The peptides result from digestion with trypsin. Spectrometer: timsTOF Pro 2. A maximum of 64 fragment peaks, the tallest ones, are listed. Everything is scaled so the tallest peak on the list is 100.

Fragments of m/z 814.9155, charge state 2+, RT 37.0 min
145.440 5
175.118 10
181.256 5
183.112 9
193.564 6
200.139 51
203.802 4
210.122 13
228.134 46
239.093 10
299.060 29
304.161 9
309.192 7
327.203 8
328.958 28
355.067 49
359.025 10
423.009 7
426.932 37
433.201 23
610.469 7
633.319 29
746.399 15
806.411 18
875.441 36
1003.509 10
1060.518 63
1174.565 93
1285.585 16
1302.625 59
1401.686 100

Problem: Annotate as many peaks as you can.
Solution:
  175.118 y1 +R
  304.161 y2 +E
  433.201 y3 +E
  633.319 y5 +SI
  746.399 y6 +L
  875.441 y7 +E
  1003.509 y8 +Q
  1060.518 y9 +G
  1174.565 y10 +N
  1302.625 y11 +Q
  1401.686 y12 +V
  228.134 b2 +QV
  327.203 b3 +V
  1285.585 y11-NH3
  210.122 b2-H2O
  309.192 b3-H2O
  200.139 a2
  806.411 p-NH3^2

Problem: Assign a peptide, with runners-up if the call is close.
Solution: QVVQNGQELSIEER - 99%